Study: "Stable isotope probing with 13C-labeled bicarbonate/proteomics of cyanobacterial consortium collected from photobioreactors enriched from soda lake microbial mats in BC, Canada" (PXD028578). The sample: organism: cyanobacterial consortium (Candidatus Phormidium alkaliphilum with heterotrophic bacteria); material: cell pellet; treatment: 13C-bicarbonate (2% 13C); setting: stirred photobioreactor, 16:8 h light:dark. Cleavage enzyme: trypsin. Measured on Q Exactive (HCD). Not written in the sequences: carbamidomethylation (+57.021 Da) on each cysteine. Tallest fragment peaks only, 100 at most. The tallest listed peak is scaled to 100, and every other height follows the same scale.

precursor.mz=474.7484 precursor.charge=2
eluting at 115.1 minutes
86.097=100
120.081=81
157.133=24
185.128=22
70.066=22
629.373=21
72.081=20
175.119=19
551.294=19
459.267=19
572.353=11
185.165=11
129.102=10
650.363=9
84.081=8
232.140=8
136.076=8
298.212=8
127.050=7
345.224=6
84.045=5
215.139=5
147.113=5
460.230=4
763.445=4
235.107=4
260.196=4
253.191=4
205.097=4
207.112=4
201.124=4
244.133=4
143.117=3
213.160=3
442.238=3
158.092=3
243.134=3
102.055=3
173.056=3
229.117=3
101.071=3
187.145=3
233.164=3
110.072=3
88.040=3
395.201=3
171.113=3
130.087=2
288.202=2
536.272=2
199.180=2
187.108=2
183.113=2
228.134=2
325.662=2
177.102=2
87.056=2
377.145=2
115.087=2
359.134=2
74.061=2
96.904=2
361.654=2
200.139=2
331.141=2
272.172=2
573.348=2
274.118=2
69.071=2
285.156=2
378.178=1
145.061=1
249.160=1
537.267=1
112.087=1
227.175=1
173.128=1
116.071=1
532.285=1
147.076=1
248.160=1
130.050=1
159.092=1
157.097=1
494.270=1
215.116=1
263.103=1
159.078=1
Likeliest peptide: GDFGLNIGR
Certainty: 0.99
Mods: none | Matched intensity: 52% | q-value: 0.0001 | Measured neutral mass: 947.482 Da | Order not shown by the fragments: G1-D2
Ion assignments: 86.097 imm(L/I), 87.056 imm(N), 88.040 imm(D), 112.087 imm(R-NH3), 120.081 imm(F), 143.117 int. GL-CO, 145.061 a2, 158.092 y1-NH3, 171.113 int. GL, 173.056 b2, 175.119 y1, 177.102 int. FG-CO, 200.139 int. LN-CO, 205.097 int. FG, 215.116 y2-NH3, 228.134 int. LN, 232.140 y2, 235.107 int. DF-CO, 263.103 int. DF, 285.156 int. GLN, 345.224 y3, 359.134 b4-H2O, 377.145 b4, 442.238 y4-NH3, 459.267 y4, 572.353 y5, 629.373 y6